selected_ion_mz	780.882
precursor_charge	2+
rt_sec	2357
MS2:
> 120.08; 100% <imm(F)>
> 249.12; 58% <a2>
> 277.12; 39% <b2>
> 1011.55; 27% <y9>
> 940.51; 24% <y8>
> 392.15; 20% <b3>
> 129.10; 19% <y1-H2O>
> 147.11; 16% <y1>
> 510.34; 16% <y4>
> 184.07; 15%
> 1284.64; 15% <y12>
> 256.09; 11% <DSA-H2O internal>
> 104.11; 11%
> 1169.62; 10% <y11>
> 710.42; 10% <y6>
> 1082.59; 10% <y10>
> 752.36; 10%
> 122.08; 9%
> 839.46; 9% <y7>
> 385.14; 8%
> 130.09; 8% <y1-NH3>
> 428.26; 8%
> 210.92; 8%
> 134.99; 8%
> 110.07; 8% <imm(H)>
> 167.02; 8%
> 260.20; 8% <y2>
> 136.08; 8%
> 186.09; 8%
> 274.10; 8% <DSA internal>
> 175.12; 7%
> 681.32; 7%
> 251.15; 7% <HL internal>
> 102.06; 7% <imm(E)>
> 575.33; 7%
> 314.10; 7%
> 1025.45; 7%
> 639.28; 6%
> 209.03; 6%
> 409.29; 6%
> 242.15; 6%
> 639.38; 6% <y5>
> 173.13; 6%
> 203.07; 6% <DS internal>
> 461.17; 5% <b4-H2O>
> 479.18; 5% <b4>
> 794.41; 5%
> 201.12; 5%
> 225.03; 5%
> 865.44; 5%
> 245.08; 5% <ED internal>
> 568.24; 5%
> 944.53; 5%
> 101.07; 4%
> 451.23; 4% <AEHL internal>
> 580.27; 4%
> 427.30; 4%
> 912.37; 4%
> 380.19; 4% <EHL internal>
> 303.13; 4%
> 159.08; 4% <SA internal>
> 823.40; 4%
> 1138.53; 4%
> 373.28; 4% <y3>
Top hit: FEDSAATEAEHLIK (confidence 99%)
Chemical formula: C68H105N17O25 | Calculated mass: 1559.7468 Da | Bonds covered: 12 of 13 | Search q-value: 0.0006 | Organism: Macrostomum lignano | Measured neutral mass: 1559.749 Da | Residues whose order the peaks leave open: F1-E2

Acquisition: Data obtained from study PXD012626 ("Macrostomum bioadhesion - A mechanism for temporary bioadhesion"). organism=Macrostomum lignano. Sample details: strain: DV1. Digestion: trypsin. Data were collected with HCD fragmentation on Q Exactive.